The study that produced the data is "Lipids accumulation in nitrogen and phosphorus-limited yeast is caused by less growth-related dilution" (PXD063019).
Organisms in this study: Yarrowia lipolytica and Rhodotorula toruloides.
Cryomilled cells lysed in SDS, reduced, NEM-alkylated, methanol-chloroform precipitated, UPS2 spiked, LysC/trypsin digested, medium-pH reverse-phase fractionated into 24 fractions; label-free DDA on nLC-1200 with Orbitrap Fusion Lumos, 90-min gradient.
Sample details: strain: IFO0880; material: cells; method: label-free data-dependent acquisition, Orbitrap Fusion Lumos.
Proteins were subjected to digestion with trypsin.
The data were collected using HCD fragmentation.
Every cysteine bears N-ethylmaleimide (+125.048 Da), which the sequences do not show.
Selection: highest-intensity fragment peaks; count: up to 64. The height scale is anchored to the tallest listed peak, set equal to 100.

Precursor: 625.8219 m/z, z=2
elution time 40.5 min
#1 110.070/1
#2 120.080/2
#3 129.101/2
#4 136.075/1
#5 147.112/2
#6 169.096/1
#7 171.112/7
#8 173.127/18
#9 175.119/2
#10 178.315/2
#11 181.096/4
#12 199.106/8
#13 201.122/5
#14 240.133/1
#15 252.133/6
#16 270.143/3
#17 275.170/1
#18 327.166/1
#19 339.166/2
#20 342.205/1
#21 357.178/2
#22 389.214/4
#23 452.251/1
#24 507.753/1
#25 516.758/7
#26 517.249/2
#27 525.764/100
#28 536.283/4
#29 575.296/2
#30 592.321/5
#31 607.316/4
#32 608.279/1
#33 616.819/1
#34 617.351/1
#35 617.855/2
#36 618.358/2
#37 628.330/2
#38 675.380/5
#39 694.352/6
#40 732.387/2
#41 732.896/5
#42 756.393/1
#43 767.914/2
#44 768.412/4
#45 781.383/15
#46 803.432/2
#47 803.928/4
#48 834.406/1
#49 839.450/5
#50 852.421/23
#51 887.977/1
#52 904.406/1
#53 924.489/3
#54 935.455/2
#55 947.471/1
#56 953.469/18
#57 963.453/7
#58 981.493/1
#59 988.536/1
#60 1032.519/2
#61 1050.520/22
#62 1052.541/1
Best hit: SLPTASSAFNQK
Confidence in the match: firm
PTMs: none
Formula: C54H87N15O19
Precursor error: -0.8 ppm
Share of listed intensity explained: 79%
Stretches of unproven order: S1-L2
What each peak is: 147.112: y1, 275.170: y2, 389.214: y3, 536.283: y4, 607.316: y5, 694.352: y6, 781.383: y7, 852.421: y8, 953.469: y9, 1050.520: y10, 525.764: y10^2, 201.122: b2, 129.101: y1-H2O, 339.166: y6-NH3^2, 834.406: y8-H2O, 935.455: y9-H2O, 1032.519: y10-H2O, 516.758: y10-H2O^2, 517.249: y10-NH3^2, 452.251: b5-H2O, 173.127: a2, 616.819: p-H2O^2, 171.112: PT-CO internal, 181.096: PT-H2O internal, 199.106: PT internal, 252.133: PTA-H2O internal, 270.143: PTA internal, 357.178: PTAS internal, 120.080: immonium F